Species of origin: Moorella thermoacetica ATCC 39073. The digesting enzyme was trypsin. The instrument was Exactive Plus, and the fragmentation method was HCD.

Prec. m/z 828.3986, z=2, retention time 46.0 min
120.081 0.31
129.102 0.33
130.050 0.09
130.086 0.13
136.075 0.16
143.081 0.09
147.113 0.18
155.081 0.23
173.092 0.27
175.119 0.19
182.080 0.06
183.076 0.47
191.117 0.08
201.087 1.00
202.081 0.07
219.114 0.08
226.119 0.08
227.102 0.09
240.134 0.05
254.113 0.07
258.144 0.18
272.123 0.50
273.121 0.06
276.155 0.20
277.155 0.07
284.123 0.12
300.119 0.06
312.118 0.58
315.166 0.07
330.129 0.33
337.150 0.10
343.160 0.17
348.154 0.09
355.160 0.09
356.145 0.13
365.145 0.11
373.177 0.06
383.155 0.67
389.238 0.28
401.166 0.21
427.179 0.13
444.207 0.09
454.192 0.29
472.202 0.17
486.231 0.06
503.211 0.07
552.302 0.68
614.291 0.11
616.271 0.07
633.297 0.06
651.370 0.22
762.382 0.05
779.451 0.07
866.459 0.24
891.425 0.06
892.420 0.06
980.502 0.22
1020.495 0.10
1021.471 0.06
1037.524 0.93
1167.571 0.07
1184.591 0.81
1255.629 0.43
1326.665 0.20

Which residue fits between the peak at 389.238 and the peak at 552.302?
Observed difference: 163.064. Matching residue: tyrosine (Y). Residue mass: 163.063.

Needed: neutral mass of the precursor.
1654.783 Da = 2 × (m/z − 1.00728).

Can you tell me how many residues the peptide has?
It contains 15 residues.

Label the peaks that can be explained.
147.11 = y_1 +K, 276.16 = y_2 +E, 389.24 = y_3 +L, 552.30 = y_4 +Y, 651.37 = y_5 +V, 866.46 = y_7 +SQ, 980.50 = y_8 +N, 1037.52 = y_9 +G, 1184.59 = y_10 +F, 1255.63 = y_11 +A, 1326.67 = y_12 +A, 201.09 = b_2 +EA, 330.13 = b_3 +E, 401.17 = b_4 +A, 472.20 = b_5 +A, 129.10 = y_1-H2O, 130.09 = y_1-NH3, 258.14 = y_2-H2O, 1020.50 = y_9-NH3, 1167.57 = y_10-NH3, 183.08 = b_2-H2O, 312.12 = b_3-H2O, 383.16 = b_4-H2O, 454.19 = b_5-H2O, 173.09 = a_2, 444.21 = a_5, 143.08 = internal AA, 191.12 = internal AF-CO, 202.08 = internal NS, 219.11 = internal AF, 254.11 = internal AEA-H2O, 272.12 = internal AEA, 277.16 = internal YL, 315.17 = internal SQV, 343.16 = internal AEAA, 120.08 = imm. F, 136.08 = imm. Y

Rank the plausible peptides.
EAEAAFGNSQVYLEK
Match confidence: 99%

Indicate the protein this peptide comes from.
Biotin carboxylase (Moth_1524, Q2RIA6), residues 187 to 201 (not unique: other genes encoding it, 2).

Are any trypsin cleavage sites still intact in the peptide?
No missed cleavages.

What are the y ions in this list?
y1, y2, y3, y4, y5, y7, y8, y9, y10, y11 and y12.